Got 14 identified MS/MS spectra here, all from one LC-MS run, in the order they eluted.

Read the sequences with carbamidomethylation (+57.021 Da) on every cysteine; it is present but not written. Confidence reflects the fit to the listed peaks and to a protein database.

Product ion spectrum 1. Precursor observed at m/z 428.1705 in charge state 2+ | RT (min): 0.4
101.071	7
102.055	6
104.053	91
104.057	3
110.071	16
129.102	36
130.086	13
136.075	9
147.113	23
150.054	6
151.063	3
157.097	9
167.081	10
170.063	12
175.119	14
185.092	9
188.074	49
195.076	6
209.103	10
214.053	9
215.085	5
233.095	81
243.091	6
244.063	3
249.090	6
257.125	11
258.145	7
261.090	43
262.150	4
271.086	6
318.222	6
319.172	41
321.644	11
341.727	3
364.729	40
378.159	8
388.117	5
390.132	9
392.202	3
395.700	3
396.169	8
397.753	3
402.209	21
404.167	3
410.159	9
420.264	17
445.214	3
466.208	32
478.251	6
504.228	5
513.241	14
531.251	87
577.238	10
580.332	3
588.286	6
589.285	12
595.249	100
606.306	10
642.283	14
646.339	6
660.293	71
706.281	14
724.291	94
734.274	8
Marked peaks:
102.055 → Imm-E
104.053 → Imm-M
175.119 → y1
233.095 → a2
261.090 → b2
262.150 → y2
319.172 → y3
390.132 → b3
396.169 → precursor-CH4SO^2+
402.209 → y4-CH4SO
466.208 → y4
531.251 → y5-CH4SO
577.238 → y5-H2O
595.249 → y5
660.293 → y6-CH4SO
706.281 → y6-H2O
724.291 → y6
Best match: MEEM(ox)GSR
Confidence in the match: confident
PTMs: oxidation on M4 | Cleavages seen: 6 of 6

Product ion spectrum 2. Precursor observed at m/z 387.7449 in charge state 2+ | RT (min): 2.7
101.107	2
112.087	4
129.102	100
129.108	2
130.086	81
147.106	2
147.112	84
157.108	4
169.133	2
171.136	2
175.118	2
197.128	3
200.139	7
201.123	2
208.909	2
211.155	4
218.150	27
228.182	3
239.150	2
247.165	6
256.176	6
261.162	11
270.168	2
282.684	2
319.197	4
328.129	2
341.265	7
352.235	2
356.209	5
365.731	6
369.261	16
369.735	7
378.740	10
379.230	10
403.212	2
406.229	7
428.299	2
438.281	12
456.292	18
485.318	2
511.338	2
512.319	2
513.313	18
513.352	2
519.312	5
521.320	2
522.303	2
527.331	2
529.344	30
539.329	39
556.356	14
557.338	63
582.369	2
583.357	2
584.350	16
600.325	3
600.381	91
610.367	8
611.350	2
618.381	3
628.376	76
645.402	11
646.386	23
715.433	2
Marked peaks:
101.107 → Imm-K
112.087 → Imm-R-NH3
129.102 → y1-H2O
130.086 → y1-NH3
147.112 → y1
200.139 → y2-H2O
201.123 → y2-NH3
218.150 → y2
228.182 → a2
239.150 → b2-NH3
256.176 → b2
270.168 → b5-H2O^2+
319.197 → y3
341.265 → a3
352.235 → b3-NH3
369.261 → b3
378.740 → precursor-H2O^2+
379.230 → precursor-NH3^2+
406.229 → y4
428.299 → a4
438.281 → b4-H2O
456.292 → b4
519.312 → y5
529.344 → a5
539.329 → b5-H2O
557.338 → b5
600.381 → a6
610.367 → b6-H2O
611.350 → b6-NH3
618.381 → y6
628.376 → b6
Best match: RVISTAK
Confidence in the match: confident
PTMs: none | Cleavages seen: 6 of 6

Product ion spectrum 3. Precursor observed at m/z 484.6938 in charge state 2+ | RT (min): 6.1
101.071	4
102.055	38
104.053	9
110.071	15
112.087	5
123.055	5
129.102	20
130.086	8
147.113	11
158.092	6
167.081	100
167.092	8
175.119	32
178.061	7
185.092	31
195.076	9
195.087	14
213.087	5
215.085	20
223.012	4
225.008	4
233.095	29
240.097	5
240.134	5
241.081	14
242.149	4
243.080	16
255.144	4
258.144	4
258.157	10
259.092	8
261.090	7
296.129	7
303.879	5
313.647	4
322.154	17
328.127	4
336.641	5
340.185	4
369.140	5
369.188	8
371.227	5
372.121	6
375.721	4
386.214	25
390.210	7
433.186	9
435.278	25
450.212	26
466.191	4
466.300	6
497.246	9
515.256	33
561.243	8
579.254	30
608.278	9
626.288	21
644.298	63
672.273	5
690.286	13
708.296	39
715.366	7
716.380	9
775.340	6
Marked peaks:
101.071 → Imm-Q
102.055 → a1
104.053 → Imm-M
112.087 → Imm-R-NH3
158.092 → y1-NH3
175.119 → y1
233.095 → a2
243.080 → b2-H2O
258.157 → y2-CH4SO
261.090 → b2
322.154 → y2
372.121 → b3-H2O
386.214 → y3-CH4SO
433.186 → y3-NH3
450.212 → y3
515.256 → y4-CH4SO
561.243 → y4-H2O
579.254 → y4
644.298 → y5-CH4SO
690.286 → y5-H2O
708.296 → y5
775.340 → y6-CH4SO
Best match: EMEEQM(ox)R
Confidence in the match: confident
PTMs: oxidation on M6 | Cleavages seen: 5 of 6

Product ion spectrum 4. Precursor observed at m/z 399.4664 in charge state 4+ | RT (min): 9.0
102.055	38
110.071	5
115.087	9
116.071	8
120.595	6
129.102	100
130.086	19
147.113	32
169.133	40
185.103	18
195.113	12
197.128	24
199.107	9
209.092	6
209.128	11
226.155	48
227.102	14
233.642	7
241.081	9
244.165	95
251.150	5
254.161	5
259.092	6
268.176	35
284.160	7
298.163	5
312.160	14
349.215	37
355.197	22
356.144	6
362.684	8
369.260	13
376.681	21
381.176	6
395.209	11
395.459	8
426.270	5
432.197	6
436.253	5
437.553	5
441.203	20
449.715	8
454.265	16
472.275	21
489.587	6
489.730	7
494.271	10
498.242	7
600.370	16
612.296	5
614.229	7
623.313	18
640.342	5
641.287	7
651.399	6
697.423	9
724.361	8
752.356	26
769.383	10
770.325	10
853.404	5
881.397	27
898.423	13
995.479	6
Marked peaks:
102.055 → Imm-E
129.102 → y1-H2O
130.086 → y1-NH3
147.113 → y1
199.107 → int(PE-CO)
209.092 → int(PE-H2O)
226.155 → y2-H2O
227.102 → int(PE)
241.081 → int(EE-H2O)
244.165 → y2
254.161 → int(RP)
259.092 → int(EE)
268.176 → b2-NH3
312.160 → b5-NH3^2+
349.215 → y6^2+
355.197 → y3-H2O
356.144 → int(PEE)
376.681 → b6-NH3^2+
395.209 → precursor-NH3^4+
395.459 → precursor-NH3^4+ isotope
437.553 → y11^3+
441.203 → b7-NH3^2+
449.715 → b7^2+
454.265 → y4-H2O
472.275 → y4
489.587 → y12^3+
489.730 → b8-NH3^2+
494.271 → b4-NH3
498.242 → b8^2+
600.370 → y5
614.229 → int(PEEEE)
623.313 → b5-NH3
640.342 → b5
697.423 → y6
752.356 → b6-NH3
769.383 → b6
881.397 → b7-NH3
898.423 → b7
995.479 → b8
Best match: KRPEEEEPKVEPK
Confidence in the match: confident
PTMs: none | Cleavages seen: 9 of 12

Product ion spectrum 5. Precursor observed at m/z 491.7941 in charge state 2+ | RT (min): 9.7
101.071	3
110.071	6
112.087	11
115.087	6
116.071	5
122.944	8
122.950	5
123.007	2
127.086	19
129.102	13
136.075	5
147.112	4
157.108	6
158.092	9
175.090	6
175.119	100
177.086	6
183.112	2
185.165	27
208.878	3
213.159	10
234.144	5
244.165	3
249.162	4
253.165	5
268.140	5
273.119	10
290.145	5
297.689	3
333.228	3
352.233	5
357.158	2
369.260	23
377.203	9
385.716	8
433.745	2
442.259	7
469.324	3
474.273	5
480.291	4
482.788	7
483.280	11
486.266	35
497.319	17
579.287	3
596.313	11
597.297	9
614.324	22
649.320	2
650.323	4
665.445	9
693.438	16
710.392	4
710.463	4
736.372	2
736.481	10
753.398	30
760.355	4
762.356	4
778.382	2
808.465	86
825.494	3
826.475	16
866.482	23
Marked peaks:
101.071 → Imm-Q
112.087 → Imm-R-NH3
157.108 → y1-H2O
158.092 → y1-NH3
175.119 → y1
185.165 → a2
213.159 → b2
249.162 → b4^2+
273.119 → y2-NH3
290.145 → y2
297.689 → b5^2+
352.233 → b3-NH3
369.260 → b3
377.203 → y6-NH3^2+
385.716 → y6^2+
433.745 → y7-NH3^2+
442.259 → y7^2+
469.324 → a4
480.291 → b4-NH3
482.788 → precursor-H2O^2+
483.280 → precursor-NH3^2+
486.266 → y4
497.319 → b4
596.313 → y5-H2O
597.297 → y5-NH3
614.324 → y5
665.445 → a6
693.438 → b6
753.398 → y6-NH3
808.465 → b7
866.482 → y7-NH3
Best match: VLRQPVDR
Confidence in the match: confident
PTMs: none | Cleavages seen: 7 of 7

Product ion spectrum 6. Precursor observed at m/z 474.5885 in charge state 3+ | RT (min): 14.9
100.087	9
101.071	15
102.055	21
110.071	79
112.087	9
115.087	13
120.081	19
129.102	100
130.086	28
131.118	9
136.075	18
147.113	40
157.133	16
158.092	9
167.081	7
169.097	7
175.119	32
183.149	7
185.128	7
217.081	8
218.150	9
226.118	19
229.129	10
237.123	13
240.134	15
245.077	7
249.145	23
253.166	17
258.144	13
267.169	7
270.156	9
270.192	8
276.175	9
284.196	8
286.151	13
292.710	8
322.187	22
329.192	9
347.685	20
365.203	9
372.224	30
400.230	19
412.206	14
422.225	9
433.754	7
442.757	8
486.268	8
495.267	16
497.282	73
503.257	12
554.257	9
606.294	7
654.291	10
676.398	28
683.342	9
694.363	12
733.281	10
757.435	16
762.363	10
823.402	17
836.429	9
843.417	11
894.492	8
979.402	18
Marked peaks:
101.071 → Imm-Q
102.055 → Imm-E
110.071 → Imm-H
112.087 → Imm-R-NH3
129.102 → y1-H2O
130.086 → y1-NH3
147.113 → y1
258.144 → y2-NH3
347.685 → b6^2+
365.203 → b3
372.224 → y3
412.206 → b7^2+
486.268 → y4
694.363 → b6
823.402 → b7
843.417 → y7
Best match: ARHTLDELNPQK
Confidence in the match: confident
PTMs: none | Cleavages seen: 7 of 11

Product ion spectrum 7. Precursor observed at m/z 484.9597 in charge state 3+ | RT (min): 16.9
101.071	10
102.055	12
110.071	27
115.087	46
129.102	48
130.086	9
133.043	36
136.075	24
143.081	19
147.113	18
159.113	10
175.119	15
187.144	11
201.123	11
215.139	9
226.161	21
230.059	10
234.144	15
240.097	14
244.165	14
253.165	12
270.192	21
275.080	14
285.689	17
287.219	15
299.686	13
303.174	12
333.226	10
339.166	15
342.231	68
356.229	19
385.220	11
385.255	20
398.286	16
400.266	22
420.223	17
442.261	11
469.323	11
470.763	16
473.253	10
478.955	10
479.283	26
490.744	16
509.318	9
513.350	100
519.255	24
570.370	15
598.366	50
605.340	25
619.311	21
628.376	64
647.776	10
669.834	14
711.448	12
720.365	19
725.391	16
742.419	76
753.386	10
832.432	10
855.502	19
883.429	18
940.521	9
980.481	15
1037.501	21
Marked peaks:
102.055 → Imm-E
129.102 → y1-H2O
130.086 → y1-NH3
147.113 → y1
226.161 → b4-H2O^2+
244.165 → y2
253.165 → b2-NH3
270.192 → b2
299.686 → b5^2+
356.229 → b6^2+
385.220 → int(DIR)
398.286 → b3
400.266 → y3
469.323 → b4
470.763 → b8^2+
478.955 → precursor-H2O^3+
479.283 → precursor-NH3^3+
513.350 → y4
570.370 → a5
598.366 → b5
628.376 → y5
711.448 → b6
725.391 → y6-NH3
742.419 → y6
855.502 → y7
940.521 → b8
Best match: RLKAELNDIRPK
Confidence in the match: confident
PTMs: none | Cleavages seen: 10 of 11
Apparently also in the isolation window: AACNGPYDGKWSK (3+), giving b2 143.081, y2 234.144, y3 420.223, y5 605.340, y6 720.365, y7 883.429, y8 980.481, y9 1037.501

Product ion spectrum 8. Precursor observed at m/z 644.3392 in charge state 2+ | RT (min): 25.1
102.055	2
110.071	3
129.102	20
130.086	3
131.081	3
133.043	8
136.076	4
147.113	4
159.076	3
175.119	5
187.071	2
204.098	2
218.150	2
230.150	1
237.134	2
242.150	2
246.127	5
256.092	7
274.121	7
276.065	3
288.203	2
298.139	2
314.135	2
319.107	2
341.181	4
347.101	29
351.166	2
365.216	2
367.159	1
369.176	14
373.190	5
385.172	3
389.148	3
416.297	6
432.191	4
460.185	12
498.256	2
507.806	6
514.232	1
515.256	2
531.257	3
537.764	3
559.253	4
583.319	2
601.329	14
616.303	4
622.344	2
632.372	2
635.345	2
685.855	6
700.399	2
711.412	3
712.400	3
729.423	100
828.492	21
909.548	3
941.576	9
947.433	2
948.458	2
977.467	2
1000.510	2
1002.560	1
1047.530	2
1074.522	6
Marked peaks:
102.055 → Imm-E
129.102 → y1-H2O
130.086 → y1-NH3
133.043 → Imm-C(cam)
147.113 → y1
159.076 → a2
187.071 → b2
246.127 → int(CL-CO)
274.121 → int(CL)
276.065 → int(DC)
314.135 → int(PSE)
319.107 → a3
347.101 → b3
365.216 → y6^2+
373.190 → int(CLV)
389.148 → int(DCL)
416.297 → y3
432.191 → a4
460.185 → b4
531.257 → a5
559.253 → b5
583.319 → int(PSEIR)
632.372 → y5
711.412 → y6-H2O
712.400 → y6-NH3
729.423 → y6
828.492 → y7
941.576 → y8
Best match: ADCLVPSEIRK
Confidence in the match: confident
PTMs: only the fixed ones | Cleavages seen: 7 of 10

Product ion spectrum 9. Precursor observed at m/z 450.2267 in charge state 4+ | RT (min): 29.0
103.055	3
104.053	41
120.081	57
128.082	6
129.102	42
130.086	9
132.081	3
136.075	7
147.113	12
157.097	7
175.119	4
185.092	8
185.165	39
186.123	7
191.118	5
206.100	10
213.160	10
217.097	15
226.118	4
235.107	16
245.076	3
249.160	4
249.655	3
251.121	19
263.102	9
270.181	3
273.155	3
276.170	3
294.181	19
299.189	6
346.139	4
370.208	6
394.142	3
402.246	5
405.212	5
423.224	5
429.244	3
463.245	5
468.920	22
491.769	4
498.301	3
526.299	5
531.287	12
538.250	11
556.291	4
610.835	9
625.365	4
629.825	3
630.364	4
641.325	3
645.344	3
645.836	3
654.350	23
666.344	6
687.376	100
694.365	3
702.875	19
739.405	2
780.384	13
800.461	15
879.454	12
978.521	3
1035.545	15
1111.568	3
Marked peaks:
104.053 → Imm-M
120.081 → Imm-F
129.102 → y1-H2O
130.086 → y1-NH3
147.113 → y1
157.097 → int(GV)
185.092 → int(PS)
186.123 → int(GK)
235.107 → int(FD-CO)
245.076 → int(DE)
251.121 → a2
263.102 → int(FD)
273.155 → int(SGK)
276.170 → y2-H2O
294.181 → y2
370.208 → int(PSGK)
394.142 → b3
405.212 → y3-H2O
423.224 → y3
468.920 → y13^3+
526.299 → int(PSGKGV)
538.250 → y4
610.835 → y11^2+
645.344 → y12-H2O^2+
645.836 → y12-NH3^2+
654.350 → y12^2+
666.344 → y5
694.365 → y13-NH3^2+
702.875 → y13^2+
780.384 → y6
879.454 → y7
978.521 → y8
1035.545 → y9
Best match: MFDPSGKGVVNKDEFK
Confidence in the match: confident
PTMs: none | Cleavages seen: 12 of 15

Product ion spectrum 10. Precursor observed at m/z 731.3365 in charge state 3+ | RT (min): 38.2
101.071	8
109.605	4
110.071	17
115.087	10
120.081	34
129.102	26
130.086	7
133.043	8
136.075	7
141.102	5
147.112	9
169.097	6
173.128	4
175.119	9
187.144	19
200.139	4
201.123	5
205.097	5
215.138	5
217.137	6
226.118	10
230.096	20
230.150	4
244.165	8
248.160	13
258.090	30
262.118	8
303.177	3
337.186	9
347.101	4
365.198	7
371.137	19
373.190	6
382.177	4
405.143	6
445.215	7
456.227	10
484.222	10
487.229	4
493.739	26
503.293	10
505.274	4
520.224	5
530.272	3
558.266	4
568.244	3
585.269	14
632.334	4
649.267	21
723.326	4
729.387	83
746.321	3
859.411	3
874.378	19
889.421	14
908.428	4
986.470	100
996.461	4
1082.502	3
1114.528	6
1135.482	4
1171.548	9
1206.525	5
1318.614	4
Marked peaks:
101.071 → Imm-Q
120.081 → Imm-F
133.043 → Imm-C(cam)
141.102 → int(AP-CO)
169.097 → int(AP)
173.128 → int(TV-CO)
175.119 → y1
201.123 → int(TV)
205.097 → int(FG)
217.137 → a2
226.118 → int(PQ)
230.096 → int(PC-CO)
258.090 → int(PC)
262.118 → int(FGG)
303.177 → y2
365.198 → y6^2+
373.190 → b3
405.143 → int(QM(ox)E)
445.215 → y7^2+
456.227 → b4-CH4SO
487.229 → int(PQFGG)
493.739 → y8^2+
503.293 → y4
520.224 → b4
558.266 → int(PQFGGA)
585.269 → b5-CH4SO
632.334 → y5
649.267 → b5
729.387 → y6
746.321 → b6
874.378 → b7
889.421 → y7
986.470 → y8
1114.528 → y10
1135.482 → b10
1171.548 → y11
1206.525 → b11
1318.614 → y12
Best match: MIQM(ox)EPQFGGAPCPETVQR
Confidence in the match: fairly confident
PTMs: oxidation on M4 | Cleavages seen: 15 of 18

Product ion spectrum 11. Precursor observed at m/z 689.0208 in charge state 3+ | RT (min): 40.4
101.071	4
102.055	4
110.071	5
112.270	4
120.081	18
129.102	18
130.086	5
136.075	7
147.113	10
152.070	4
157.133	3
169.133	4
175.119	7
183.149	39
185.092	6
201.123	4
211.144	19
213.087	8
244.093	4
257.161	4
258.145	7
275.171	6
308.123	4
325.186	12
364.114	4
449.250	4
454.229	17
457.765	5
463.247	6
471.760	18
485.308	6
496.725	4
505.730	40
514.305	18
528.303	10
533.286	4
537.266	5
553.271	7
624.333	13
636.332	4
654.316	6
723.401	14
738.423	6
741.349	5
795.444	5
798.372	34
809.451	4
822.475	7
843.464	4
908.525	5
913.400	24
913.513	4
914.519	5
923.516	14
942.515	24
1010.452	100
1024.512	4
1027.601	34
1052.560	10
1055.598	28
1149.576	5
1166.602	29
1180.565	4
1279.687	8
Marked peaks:
102.055 → Imm-E
120.081 → Imm-F
175.119 → y1
183.149 → int(PL-CO)
185.092 → int(PD-CO)
211.144 → int(PL)
213.087 → int(PD)
325.186 → int(PLN)
454.229 → int(EPLN)
463.247 → b8-NH3^2+
471.760 → b8^2+
496.725 → y10-H2O^2+
505.730 → y10^2+
528.303 → b9^2+
553.271 → y5
654.316 → y6
738.423 → b6
741.349 → y7
798.372 → y8
913.400 → y9
914.519 → a8
942.515 → b8
1010.452 → y10
1027.601 → a9
1055.598 → b9
1180.565 → y12
Best match: KREPLNFGIPDGSTGFSSR
Confidence in the match: confident
PTMs: none | Cleavages seen: 10 of 18

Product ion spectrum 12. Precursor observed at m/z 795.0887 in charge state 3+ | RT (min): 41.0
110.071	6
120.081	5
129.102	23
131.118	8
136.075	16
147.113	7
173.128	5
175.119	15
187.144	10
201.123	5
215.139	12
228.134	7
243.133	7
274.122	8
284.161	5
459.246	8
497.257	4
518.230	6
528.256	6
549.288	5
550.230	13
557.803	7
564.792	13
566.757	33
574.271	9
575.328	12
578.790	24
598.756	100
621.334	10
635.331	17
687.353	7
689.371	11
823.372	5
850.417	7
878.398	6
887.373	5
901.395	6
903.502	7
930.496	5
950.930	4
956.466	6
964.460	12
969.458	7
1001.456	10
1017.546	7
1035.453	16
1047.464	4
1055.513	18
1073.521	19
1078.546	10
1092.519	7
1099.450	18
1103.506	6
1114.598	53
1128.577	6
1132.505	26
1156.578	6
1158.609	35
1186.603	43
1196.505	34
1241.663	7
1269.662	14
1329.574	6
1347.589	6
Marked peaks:
110.071 → Imm-H
120.081 → Imm-F
136.075 → Imm-Y
175.119 → y1
284.161 → b5-H2O^2+
497.257 → b8^2+
549.288 → y10-NH3^2+
557.803 → y10^2+
575.328 → y5
578.790 → b9^2+
635.331 → b10^2+
689.371 → y6
903.502 → y8
1017.546 → y9
1078.546 → y18^2+
1114.598 → y10
1128.577 → a9
1156.578 → b9
1241.663 → a10
1269.662 → b10
Best match: KVIEDRDHYIPNTLNPVFGR
Confidence in the match: fairly confident
PTMs: none | Cleavages seen: 9 of 19

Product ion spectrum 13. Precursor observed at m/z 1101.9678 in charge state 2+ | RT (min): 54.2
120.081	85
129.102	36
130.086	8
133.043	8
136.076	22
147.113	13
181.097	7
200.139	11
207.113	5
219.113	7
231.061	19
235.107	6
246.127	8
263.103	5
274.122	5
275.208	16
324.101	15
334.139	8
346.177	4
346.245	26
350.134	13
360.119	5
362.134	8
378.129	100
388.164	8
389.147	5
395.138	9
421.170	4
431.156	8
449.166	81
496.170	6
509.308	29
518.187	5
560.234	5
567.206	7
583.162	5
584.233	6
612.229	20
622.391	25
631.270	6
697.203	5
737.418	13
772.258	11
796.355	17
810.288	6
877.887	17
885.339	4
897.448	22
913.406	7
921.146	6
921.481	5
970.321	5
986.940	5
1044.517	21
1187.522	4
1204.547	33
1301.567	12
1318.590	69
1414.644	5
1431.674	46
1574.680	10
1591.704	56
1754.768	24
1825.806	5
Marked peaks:
120.081 → Imm-F
129.102 → y1-H2O
130.086 → y1-NH3
133.043 → Imm-C(cam)
136.076 → Imm-Y
147.113 → y1
200.139 → int(AK)
207.113 → int(AY-CO)
219.113 → int(FA)
231.061 → b2
235.107 → int(AY)
246.127 → int(CL-CO)
263.103 → int(DF)
274.122 → int(CL)
275.208 → y2
324.101 → int(YC)
334.139 → int(DFA)
346.245 → y3
350.134 → a3
360.119 → b3-H2O
378.129 → b3
388.164 → int(CLN)
389.147 → int(CDL)
395.138 → int(AYC)
421.170 → a4
431.156 → b4-H2O
449.166 → b4
509.308 → y4
583.162 → int(CFCD)
584.233 → a5
612.229 → b5
622.391 → y5
737.418 → y6
772.258 → b6
796.355 → y12^2+
877.887 → y13^2+
885.339 → b7
897.448 → y7
913.406 → y14^2+
986.940 → y15^2+
1044.517 → y8
1187.522 → y9-NH3
1204.547 → y9
1301.567 → y10-NH3
1318.590 → y10
1414.644 → y11-NH3
1431.674 → y11
1574.680 → y12-NH3
1591.704 → y12
1754.768 → y13
1825.806 → y14
Best match: DDFAYCLNCFCDLYAKK
Confidence in the match: confident
PTMs: only the fixed ones | Cleavages seen: 15 of 16

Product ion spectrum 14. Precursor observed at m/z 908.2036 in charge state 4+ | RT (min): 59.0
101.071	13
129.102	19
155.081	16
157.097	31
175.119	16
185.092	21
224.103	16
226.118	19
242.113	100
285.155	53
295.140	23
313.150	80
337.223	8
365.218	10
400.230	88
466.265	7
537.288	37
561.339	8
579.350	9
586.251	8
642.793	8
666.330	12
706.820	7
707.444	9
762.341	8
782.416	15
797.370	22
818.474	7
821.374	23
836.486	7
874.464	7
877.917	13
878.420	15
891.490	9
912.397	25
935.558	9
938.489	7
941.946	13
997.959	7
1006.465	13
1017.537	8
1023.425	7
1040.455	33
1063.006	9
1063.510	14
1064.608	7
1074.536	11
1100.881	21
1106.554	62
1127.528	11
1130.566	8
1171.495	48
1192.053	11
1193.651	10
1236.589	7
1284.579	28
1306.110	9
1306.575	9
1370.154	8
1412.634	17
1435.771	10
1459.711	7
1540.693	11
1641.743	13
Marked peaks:
101.071 → Imm-Q
155.081 → int(PG)
157.097 → a2
175.119 → y1
185.092 → b2
224.103 → b3-H2O
226.118 → int(PQ)
242.113 → b3
285.155 → a4
295.140 → b4-H2O
313.150 → b4
365.218 → int(PGPL)
400.230 → y3
466.265 → int(PGPLT)
537.288 → y4
579.350 → int(PGPLTL)
586.251 → y9^2+
642.793 → y10^2+
666.330 → y5
706.820 → y11^2+
762.341 → y12-NH3^2+
797.370 → y6
821.374 → y13^2+
874.464 → b17^2+
877.917 → y14^2+
878.420 → y14^2+ isotope
891.490 → b10
912.397 → y7
938.489 → b18^2+
941.946 → y15^2+
997.959 → y16-NH3^2+
1006.465 → y16^2+
1023.425 → y8-NH3
1040.455 → y8
1063.006 → y17^2+
1063.510 → y17^2+ isotope
1106.554 → y28^3+
1127.528 → y18^2+
1171.495 → y9
1192.053 → y19^2+
1284.579 → y10
1306.110 → y21^2+
1370.154 → y22^2+
1412.634 → y11
1540.693 → y12
1641.743 → y13
Best match: SPGAPGPLTLKEVEELEQLTQQLMQDMEHPQR
Confidence in the match: confident
PTMs: none | Cleavages seen: 23 of 31

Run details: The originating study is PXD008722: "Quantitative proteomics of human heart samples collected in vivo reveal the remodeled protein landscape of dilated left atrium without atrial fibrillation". The sample was sourced from Homo sapiens. Sample details: material: right atrium biopsy; clinical group: mitral valve regurgitation; fraction: 4. Digestion enzyme: trypsin. Which instrument and fragmentation? Q Exactive and HCD.